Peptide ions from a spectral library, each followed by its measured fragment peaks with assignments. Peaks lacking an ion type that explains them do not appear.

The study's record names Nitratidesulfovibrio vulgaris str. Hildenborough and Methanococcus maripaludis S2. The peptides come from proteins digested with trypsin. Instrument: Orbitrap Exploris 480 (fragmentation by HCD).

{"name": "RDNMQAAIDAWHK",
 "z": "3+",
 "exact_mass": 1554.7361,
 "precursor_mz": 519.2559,
 "moz": [101.071, 104.053, 110.072, 129.103, 147.113, 159.093, 201.124, 229.119, 250.601, 266.163, 284.173, 323.143, 358.662, 385.205, 386.179, 395.186, 420.724, 470.253, 489.225, 517.220, 541.289, 617.281, 638.307, 645.280, 656.318, 688.322, 699.288, 716.316, 759.362, 769.403, 787.354, 840.441, 911.477],
 "intensity": [29, 38, 29, 34, 12, 8, 32, 9, 7, 21, 48, 37, 27, 14, 73, 7, 9, 20, 18, 79, 31, 10, 8, 78, 100, 21, 9, 72, 16, 59, 69, 46, 33],
 "ann": ["imm Q", "imm M", "imm H", "y1-18", "y1", "imm W", "internal-ID-28", "internal-ID", "b4-17^2+", "y2-18", "y2", "b5^2+", "b6^2+", "y6^2+", "b3", "internal-AWH", "y7^2+", "y3", "a4", "b4", "y4", "a5", "y5-18", "b5", "y5", "a6", "b6-17", "b6", "a7", "y6", "b7", "y7", "y8"]}
Posterior probability: 99%

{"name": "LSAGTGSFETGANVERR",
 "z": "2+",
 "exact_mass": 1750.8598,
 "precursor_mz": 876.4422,
 "moz": [112.087, 175.120, 201.124, 254.150, 331.221, 412.220, 451.745, 559.340, 589.807, 633.315, 656.345, 661.835, 703.343, 712.351, 732.347, 740.865, 767.862, 776.389, 784.414, 801.433, 819.898, 832.399, 850.403, 867.437, 885.464, 902.481, 1014.496, 1161.575, 1305.618, 1322.643, 1406.672, 1421.664, 1463.697, 1577.768],
 "intensity": [6, 30, 6, 6, 41, 5, 6, 5, 5, 5, 8, 11, 8, 6, 6, 13, 5, 19, 14, 7, 19, 6, 7, 100, 18, 21, 18, 13, 14, 8, 5, 9, 5, 14],
 "ann": ["imm R-17", "y1", "b2", "b3-18", "y2", "b5-18", "y8^2+", "y4", "y10^2+", "y11^2+", "y5-17", "y12^2+", "b8-18", "y13^2+", "y14-17^2+", "y14^2+", "y15-17^2+", "y15^2+", "y7-17", "y7", "y16^2+", "b9-18", "b9", "p-18^2+", "y8-17", "y8", "y9-17", "y10-17", "y12-17", "y12", "y13-17", "b15", "y14-17", "b16"]}
Posterior probability: 99%

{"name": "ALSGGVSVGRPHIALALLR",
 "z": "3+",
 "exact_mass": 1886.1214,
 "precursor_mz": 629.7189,
 "moz": [110.072, 157.134, 175.120, 185.129, 201.124, 202.083, 244.166, 272.161, 301.151, 559.811, 568.346, 608.888, 623.718, 656.452, 658.425, 701.939, 751.475, 779.985, 808.496, 843.009, 843.506, 852.012, 857.012, 908.548, 1003.656],
 "intensity": [2, 32, 6, 14, 3, 2, 4, 2, 2, 2, 5, 9, 2, 4, 6, 43, 9, 15, 29, 4, 5, 100, 2, 2, 4],
 "ann": ["imm H", "a2", "y1", "b2", "internal-LS", "internal-SGG", "a3", "b3", "internal-SGGV", "b12^2+", "y17^3+", "y11^2+", "p-18^3+", "y6", "y12^2+", "y13^2+", "y14^2+", "y15^2+", "y16^2+", "y17-18^2+", "y17-17^2+", "y17^2+", "b18^2+", "y18^2+", "y9"]}
Posterior probability: 99%